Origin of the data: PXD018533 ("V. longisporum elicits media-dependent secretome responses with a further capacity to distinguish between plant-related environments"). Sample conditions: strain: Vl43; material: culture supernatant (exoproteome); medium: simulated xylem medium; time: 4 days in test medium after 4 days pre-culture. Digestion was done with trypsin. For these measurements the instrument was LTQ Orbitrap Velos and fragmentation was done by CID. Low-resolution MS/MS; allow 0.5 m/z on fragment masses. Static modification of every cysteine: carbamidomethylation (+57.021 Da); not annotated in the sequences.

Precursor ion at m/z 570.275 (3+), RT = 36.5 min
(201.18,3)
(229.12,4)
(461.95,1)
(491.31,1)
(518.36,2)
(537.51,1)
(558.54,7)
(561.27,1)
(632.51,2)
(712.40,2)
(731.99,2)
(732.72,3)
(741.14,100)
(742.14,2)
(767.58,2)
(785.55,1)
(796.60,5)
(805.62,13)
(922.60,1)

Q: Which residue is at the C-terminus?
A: Lysine (K).

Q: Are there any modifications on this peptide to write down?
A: No modifications to list.

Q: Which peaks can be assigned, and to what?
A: a2 201.18, b2 229.12, y11^2+ 632.51, y13-H2O^2+ 731.99, y13^2+ 741.14, y7-H2O 767.58, y7 785.55, y14-H2O^2+ 796.60, y14^2+ 805.62, y8 922.60

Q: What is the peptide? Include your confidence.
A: VEGCNNIHFSGFTVK (99%)

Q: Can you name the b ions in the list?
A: b2.

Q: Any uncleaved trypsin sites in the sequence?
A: No missed sites.

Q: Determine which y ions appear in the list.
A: y7, y8, y11, y13 and y14.